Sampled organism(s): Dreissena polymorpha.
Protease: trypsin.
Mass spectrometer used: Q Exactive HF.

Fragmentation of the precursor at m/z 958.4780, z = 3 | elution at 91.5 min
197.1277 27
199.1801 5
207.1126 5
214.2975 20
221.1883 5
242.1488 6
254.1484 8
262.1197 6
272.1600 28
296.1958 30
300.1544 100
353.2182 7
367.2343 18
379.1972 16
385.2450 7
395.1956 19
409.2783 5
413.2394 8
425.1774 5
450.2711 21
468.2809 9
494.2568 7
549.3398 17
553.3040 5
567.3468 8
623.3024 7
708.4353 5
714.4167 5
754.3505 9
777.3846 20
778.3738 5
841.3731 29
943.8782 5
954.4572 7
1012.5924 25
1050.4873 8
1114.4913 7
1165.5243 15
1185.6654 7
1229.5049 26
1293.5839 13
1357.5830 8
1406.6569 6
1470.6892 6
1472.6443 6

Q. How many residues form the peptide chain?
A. Number of residues: 25.

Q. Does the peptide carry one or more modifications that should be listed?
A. Yes, report carbamidomethylation on C17 and oxidation on M24.

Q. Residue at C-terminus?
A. K (lysine).

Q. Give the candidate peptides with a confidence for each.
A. GEILPVVATVFNYLQDC[Carbamidomethyl]ISMEVTM[Oxidation]K (98%)

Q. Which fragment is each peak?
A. b_3 (300.1544) | int. PVV (296.1958) | y_7 (841.3731) | a_3 (272.1600) | int. PV (197.1277) | y_10 (1229.5049) | y_7-CH4SO (777.3846) | y_3 (395.1956) | int. PVVA (367.2343) | y_10-CH4SO (1165.5243) | y_11-CH4SO (1293.5839) | y_6 (754.3505) | int. PVVAT (468.2809) | int. PVVATV (567.3468) | y_11 (1357.5830) | b_4 (413.2394) | y_9-CH4SO (1050.4873) | y_8 (954.4572) | y_4 (494.2568) | y_9 (1114.4913) | a_4 (385.2450) | y_5 (623.3024) | y_12 (1470.6892) | int. FN (262.1197) | int. LQ (242.1488) | y_12-CH4SO (1406.6569) | int. FNY (425.1774) | b_7 (708.4353) | int. LPVV (409.2783)

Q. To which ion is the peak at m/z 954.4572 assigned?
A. Ion: y_8. m/z: 954.4572. Corresponds to the last 8 residues (ISMEVTMK), charge 1+.

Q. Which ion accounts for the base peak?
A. Assignment for m/z 300.1544: b_3, i.e. the first 3 residues (GEI), charge 1+.